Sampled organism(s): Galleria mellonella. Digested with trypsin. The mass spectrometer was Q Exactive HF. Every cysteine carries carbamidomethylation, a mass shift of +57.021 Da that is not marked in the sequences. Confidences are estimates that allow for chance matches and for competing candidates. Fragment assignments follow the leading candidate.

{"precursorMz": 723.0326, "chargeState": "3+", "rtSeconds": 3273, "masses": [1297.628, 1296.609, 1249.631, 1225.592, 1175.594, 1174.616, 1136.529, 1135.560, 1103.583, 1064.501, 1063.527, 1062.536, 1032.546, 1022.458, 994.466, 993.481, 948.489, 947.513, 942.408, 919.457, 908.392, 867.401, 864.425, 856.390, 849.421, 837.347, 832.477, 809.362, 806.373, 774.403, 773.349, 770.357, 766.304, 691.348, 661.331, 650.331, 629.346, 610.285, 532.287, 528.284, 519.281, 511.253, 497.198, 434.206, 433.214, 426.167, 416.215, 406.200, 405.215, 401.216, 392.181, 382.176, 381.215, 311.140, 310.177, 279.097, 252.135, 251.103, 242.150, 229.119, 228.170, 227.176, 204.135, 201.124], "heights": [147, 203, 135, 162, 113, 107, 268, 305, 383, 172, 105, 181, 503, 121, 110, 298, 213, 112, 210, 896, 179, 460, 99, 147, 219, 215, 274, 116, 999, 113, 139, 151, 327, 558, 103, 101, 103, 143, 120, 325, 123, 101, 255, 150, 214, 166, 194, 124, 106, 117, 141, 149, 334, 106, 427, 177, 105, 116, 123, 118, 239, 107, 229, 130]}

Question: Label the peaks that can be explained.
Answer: 201.124 [internal ID-CO]; 227.176 [internal LI]; 228.170 [b_2]; 229.119 [internal ID]; 251.103 [internal DY-CO]; 279.097 [internal DY]; 310.177 [y_2]; 311.140 [internal YF]; 381.215 [y_3]; 382.176 [internal YFA]; 392.181 [internal IDY]; 426.167 [internal DYF]; 511.253 [y_4-NH3]; 528.284 [y_4]; 691.348 [y_5]; 806.373 [y_6]; 864.425 [b_8]; 919.457 [y_7]; 993.481 [b_9]; 1032.546 [y_8]; 1064.501 [b_10]; 1103.583 [y_9]; 1135.560 [b_11]; 1174.616 [y_10]

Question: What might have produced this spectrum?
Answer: VKPTAYGM[Oxidation]EAALIDYFAYK
Match confidence: 99%
Alternative assignments: n/a